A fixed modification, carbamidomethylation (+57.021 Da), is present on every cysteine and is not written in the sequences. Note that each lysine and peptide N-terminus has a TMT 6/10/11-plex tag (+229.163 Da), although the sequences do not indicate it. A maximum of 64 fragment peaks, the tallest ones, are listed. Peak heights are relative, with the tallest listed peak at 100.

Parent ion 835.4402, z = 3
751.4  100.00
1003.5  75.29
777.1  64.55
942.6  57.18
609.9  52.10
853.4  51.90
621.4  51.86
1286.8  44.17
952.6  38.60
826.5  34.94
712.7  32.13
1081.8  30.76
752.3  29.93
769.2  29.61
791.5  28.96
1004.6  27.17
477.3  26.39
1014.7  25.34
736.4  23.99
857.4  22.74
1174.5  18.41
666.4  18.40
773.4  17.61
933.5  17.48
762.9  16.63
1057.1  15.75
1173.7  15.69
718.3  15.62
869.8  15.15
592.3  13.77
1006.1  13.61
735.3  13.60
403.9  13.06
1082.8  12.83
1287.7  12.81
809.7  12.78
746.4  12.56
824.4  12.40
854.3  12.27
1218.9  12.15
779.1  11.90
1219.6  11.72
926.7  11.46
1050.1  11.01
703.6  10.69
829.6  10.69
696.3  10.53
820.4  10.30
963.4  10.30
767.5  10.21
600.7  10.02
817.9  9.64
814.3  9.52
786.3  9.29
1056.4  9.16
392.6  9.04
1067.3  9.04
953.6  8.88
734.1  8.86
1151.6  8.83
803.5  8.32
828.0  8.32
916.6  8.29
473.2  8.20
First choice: YIDIGPN(+0.98)GLLHEVTCDTK
ID confidence: secure, 98%
Formula: C105[13C]8H180N24[15N]2O35S; Calculated mass: 2503.3034 Da; Intensity explained: 61%; Cleavages seen: 10 of 17; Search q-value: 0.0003; From protein: Cytochrome P450 2C13, male-specific (Cyp2c13, P20814); Residues: 358-375; Taxon: Rattus norvegicus; Observed mass: 2503.299 Da
Identified fragments:
m/z 477.3: y2
m/z 592.3: y3
m/z 609.9: y8 2+
m/z 621.4: b3
m/z 666.4: y9 2+
m/z 703.6: b11-H2O 2+
m/z 712.7: b11 2+
m/z 751.4: y11 2+
m/z 777.1: b12 2+
m/z 791.5: b5
m/z 826.5: b13 2+
m/z 829.6: parent-H2O 3+
m/z 853.4: y5
m/z 854.3: y5 isotope
m/z 857.4: y13 2+
m/z 942.6: y15 2+
m/z 952.6: y6
m/z 953.6: y6 isotope
m/z 1003.5: b7
m/z 1004.6: b7 isotope
m/z 1014.7: b16 2+
m/z 1173.7: b9
m/z 1286.8: b10
m/z 1287.7: b10 isotope

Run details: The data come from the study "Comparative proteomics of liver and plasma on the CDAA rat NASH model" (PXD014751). Organism: Rattus norvegicus. The sample: strain: Han Wistar (RjHan:WI); time: 12 weeks on diet; diet: CDAA and CSAA animals mixed in one TMT plex. The enzyme used for digestion was trypsin. The instrument was Orbitrap Fusion Lumos, and the fragmentation method was CID. Fragment m/z values are accurate only to about 0.5.